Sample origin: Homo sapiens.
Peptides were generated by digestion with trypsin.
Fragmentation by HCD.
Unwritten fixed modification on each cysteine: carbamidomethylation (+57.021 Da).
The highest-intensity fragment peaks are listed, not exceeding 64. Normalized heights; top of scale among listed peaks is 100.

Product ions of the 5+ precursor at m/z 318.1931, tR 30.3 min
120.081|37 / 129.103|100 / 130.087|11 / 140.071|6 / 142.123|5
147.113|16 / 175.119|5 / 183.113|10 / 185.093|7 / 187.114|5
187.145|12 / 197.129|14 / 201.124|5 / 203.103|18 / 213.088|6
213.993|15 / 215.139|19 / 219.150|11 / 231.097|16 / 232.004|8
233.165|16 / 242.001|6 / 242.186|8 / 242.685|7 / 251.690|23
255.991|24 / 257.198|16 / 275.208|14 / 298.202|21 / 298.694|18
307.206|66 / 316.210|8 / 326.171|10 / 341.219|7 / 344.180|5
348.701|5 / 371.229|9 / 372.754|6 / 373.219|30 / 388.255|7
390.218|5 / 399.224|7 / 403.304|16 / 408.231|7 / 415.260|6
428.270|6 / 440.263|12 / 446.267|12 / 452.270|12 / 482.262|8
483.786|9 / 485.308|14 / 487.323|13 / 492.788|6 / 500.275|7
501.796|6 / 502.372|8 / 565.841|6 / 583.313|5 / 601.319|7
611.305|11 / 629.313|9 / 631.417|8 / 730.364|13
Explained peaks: {"129.103": "y1-H2O", "130.087": "y1-NH3", "147.113": "y1", "187.145": "a2", "197.129": "b2-H2O", "215.139": "b2", "251.690": "y4(2+)", "257.198": "y2-H2O", "275.208": "y2", "307.206": "y5-H2O(2+)", "316.210": "y5(2+)", "326.171": "b3-H2O", "344.180": "b3", "348.701": "b6-H2O(2+)", "371.229": "internal ELK", "372.754": "y6(2+)", "403.304": "y3", "415.260": "y10(3+)", "428.270": "y7-H2O(2+)", "485.308": "internal EVKK", "492.788": "y8-H2O(2+)", "500.275": "internal ELKE", "501.796": "y8(2+)", "502.372": "y4", "565.841": "y9(2+)", "631.417": "y5"}
Proposed peptides:
1. ITELKEEIEVKKK: firm
Modifications: none
Molecular formula: C71H127N17O23
Precursor error: +0.0 ppm
Cleavages seen: 10 of 12
From protein: Prefoldin subunit 4 (PFDN4, Q9NQP4)
Neutral mass: 1585.929 Da